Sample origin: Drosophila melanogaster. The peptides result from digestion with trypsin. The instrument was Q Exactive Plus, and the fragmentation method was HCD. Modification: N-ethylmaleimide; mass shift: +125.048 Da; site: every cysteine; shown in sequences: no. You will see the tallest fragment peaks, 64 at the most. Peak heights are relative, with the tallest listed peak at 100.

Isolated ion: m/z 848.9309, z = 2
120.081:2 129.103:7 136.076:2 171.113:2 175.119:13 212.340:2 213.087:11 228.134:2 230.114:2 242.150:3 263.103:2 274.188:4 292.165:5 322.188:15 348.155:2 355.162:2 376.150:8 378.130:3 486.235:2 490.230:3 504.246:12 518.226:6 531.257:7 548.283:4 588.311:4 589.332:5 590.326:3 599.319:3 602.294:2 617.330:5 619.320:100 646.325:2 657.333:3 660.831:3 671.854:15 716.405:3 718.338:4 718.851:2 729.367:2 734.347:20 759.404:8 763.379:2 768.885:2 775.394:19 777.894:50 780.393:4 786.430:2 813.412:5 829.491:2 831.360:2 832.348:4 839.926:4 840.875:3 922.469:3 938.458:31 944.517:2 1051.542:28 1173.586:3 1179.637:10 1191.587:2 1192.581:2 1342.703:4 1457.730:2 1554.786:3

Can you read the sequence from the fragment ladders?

Precursor neutral mass is 1695.847 Da (m/z 848.9309, charge state 2+).

Starting from water plus a proton (19.018), the y series reads from the C-terminus:
y1 175.119: +156.101 = R
y? 589.332: +414.213 = a gap (residues unknown)
y? 775.394: +186.062 = a gap that may be W, or A + D, or E + G (this step gives no order)
y? 938.458: +163.064 = Y
y? 1051.542: +113.084 = L/I
y? 1179.637: +128.095 = K
y? 1342.703: +163.066 = Y
y? 1457.730: +115.027 = D
y? 1554.786: +97.056 = P
From the end of the y ladder to the whole peptide (MH+): 142.07 = tentatively A + A

b ions in order from the N-terminus, measured from a proton (1.007):
b? 355.162: +354.155 = a gap (residues unknown)
b? 518.226: +163.064 = Y
b? 646.325: +128.099 = K
b? 759.404: +113.079 = L/I
b? 922.469: +163.065 = Y

These singly charged ions give only part of the sequence: <gap 142.07>PDYKLY<gap 186.062><gap 414.213>R. L stands for leucine or isoleucine, which have the same mass.

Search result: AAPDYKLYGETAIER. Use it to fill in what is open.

AA accounts for the 142.07 gap (calc. 142.074).
GE accounts for the 186.062 gap (calc. 186.064).
TAIE accounts for the 414.213 gap (calc. 414.211).
Peptide mass: 1695.847 Da (calculated).

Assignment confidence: 99%
Fragment annotation:
777.89,y13 2+
938.46,y8
1051.54,y9
775.39,y7
671.85,y11 2+
175.12,y1
504.25,internal PDYK
213.09,internal PD
1179.64,y10
376.15,internal PDY
759.40,b7
518.23,b5
813.41,y14 2+
292.17,internal YK
617.33,internal PDYKL
589.33,y5
780.39,internal PDYKLY
839.93,precursor-H2O 2+
1342.70,y11
590.33,y10 2+
1554.79,y13
490.23,a5
922.47,b8
355.16,b4
1457.73,y12
768.89,y13-H2O 2+
136.08,immonium Y
646.33,b6
729.37,y12 2+